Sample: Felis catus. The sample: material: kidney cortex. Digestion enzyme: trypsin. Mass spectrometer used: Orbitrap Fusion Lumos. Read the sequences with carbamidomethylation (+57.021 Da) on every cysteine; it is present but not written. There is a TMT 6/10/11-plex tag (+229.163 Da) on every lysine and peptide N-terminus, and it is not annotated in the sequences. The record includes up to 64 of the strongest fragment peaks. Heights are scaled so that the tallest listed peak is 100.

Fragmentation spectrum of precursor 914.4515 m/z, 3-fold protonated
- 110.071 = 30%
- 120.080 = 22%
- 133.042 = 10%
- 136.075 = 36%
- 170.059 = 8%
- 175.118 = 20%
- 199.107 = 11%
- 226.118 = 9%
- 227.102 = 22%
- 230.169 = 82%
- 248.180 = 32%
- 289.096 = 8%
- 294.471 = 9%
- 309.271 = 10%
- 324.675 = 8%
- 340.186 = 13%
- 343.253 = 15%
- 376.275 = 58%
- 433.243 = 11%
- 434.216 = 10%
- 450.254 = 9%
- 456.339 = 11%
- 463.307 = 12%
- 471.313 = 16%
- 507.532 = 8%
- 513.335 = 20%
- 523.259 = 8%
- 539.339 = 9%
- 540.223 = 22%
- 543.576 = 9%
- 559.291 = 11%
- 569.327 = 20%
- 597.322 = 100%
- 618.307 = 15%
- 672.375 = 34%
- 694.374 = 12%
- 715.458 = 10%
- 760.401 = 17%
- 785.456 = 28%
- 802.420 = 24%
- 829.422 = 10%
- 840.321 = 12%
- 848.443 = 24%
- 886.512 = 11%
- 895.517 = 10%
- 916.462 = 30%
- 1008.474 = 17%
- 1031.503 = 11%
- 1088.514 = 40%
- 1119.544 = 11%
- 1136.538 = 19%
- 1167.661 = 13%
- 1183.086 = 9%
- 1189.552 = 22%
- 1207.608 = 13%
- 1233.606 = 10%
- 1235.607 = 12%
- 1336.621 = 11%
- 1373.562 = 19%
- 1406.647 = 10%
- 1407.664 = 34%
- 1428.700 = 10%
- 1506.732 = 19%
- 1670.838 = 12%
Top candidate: YGFPPGCQVVAFTGDNPASLAGMR (confidence 99%)
Modified residues: only the fixed ones; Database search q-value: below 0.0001; Protein: Xylulose kinase (XYLB, A0ABI7WP69); Residues: 266-289; Organism: Felis catus; Neutral mass: 2740.333 Da
Marked peaks: y1 +R (175.118), y4 +AGM (434.216), y8 (802.420), y9 +N (916.462), y10 +D (1031.503), y11 +G (1088.514), y12 +T (1189.552), y13 +F (1336.621), y14 +A (1407.664), y15 +V (1506.732), b2 +YG (450.254), b3 +F (597.322), b4 +P (694.374), b6 +PG (848.443), b7 +C (1008.474), b8 +Q (1136.538), b9 +V (1235.607), a3 (569.327), a9 (1207.608), internal-CQ (289.096), internal-PPGCQ (540.223), Imm-F (120.080), Imm-C(cam) (133.042), Imm-Y (136.075), tag ion (230.169)